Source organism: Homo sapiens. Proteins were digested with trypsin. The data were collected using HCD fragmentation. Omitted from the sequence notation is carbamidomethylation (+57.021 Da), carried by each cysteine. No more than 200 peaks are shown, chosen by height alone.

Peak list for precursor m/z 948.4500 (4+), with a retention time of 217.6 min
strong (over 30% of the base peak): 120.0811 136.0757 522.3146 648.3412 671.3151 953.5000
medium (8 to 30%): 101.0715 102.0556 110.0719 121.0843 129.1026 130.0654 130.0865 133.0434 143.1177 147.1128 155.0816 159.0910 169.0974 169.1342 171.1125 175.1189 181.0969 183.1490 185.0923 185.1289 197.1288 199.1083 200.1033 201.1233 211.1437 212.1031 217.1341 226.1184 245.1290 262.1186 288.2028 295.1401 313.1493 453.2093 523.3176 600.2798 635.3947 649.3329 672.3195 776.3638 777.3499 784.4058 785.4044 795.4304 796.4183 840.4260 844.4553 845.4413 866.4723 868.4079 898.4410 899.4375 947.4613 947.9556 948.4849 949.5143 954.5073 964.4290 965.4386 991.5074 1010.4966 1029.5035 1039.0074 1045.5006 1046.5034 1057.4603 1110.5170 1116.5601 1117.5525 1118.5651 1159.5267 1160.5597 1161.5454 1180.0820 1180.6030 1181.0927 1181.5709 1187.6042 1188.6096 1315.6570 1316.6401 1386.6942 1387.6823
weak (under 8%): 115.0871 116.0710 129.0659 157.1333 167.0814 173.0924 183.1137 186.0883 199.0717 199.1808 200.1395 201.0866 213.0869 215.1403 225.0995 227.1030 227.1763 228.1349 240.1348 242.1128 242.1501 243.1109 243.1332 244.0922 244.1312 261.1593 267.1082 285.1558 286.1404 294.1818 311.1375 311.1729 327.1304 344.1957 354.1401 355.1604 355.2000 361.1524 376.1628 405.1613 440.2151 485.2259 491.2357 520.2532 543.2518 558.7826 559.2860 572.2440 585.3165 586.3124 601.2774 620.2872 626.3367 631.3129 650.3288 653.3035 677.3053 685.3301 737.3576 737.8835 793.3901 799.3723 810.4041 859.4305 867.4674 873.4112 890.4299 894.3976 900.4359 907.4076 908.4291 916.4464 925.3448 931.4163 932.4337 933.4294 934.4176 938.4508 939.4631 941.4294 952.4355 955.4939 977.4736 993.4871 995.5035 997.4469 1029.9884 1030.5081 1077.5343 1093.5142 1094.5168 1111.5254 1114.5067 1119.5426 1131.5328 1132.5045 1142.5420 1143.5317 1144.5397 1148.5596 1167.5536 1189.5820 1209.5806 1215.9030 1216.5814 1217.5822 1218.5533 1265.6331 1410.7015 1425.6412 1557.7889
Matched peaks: 175.1189 (y1 +R) | 288.2028 (y2 +I) | 522.3146 (y4 +PH) | 635.3947 (y5 +L) | 795.4304 (y6 +C) | 866.4723 (y7 +A) | 953.5000 (y8 +S) | 1116.5601 (y9 +Y) | 558.7826 (y9^2) | 1187.6042 (y10 +A) | 1315.6570 (y11 +Q) | 1386.6942 (y12 +A) | 453.2093 (b4) | 600.2798 (b5 +F) | 671.3151 (b6 +A) | 784.4058 (b7 +I) | 898.4410 (b8 +N) | 1045.5006 (b9 +F) | 649.3329 (y11-H2O^2) | 685.3301 (y12-NH3^2) | 169.0974 (b2-H2O) | 653.3035 (b6-H2O) | 620.2872 (b11-NH3^2) | 776.3638 (b14-H2O^2) | 143.1177 (internal GI-CO) | 157.1333 (internal AI-CO) | 171.1125 (internal GI) | 181.0969 (internal PT-H2O) | 183.1490 (internal LP-CO) | 185.0923 (internal N(+0.98)P-CO) | 185.1289 (internal AI) | 199.1083 (internal PT) | 200.1033 (internal AQ) | 200.1395 (internal IN-CO) | 211.1437 (internal LP) | 212.1031 (internal NP) | 213.0869 (internal N(+0.98)P) | 217.1341 (internal PF-CO) | 225.0995 (internal SH) | 226.1184 (internal SGV-H2O) | 228.1349 (internal IN) | 242.1501 (internal GIA) | 244.1312 (internal SGV) | 245.1290 (internal PF) | 262.1186 (internal NF) | 267.1082 (internal HE) | 286.1404 (internal DGI) | 295.1401 (internal NPT-H2O) | 313.1493 (internal NPT) | 354.1401 (internal SHE) | 376.1628 (internal NFN) | 405.1613 (internal PFC) | 101.0715 (imm(Q)) | 102.0556 (imm(E)) | 110.0719 (imm(H)) | 120.0811 (imm(F)) | 133.0434 (imm(C(cam))) | 136.0757 (imm(Y)) | 121.0843 (imm(F) 13C) | 523.3176 (y4 13C) | 559.2860 (y9^2 13C) | 601.2774 (b5 13C) | 672.3195 (b6 13C) | 785.4044 (b7 13C) | 899.4375 (b8 13C) | 900.4359 (b8 13C2) | 954.5073 (y8 13C) | 1046.5034 (b9 13C) | 1188.6096 (y10 13C)
ID: VSHEFAINFNPTN(+0.98)PFCSGVDGIAQAYSACLPHIR 0.60 / VSHEFAINFN(+0.98)PTNPFCSGVDGIAQAYSACLPHIR 0.25
Source protein: Copine-2 (CPNE2, Q96FN4) | Taxon: Homo sapiens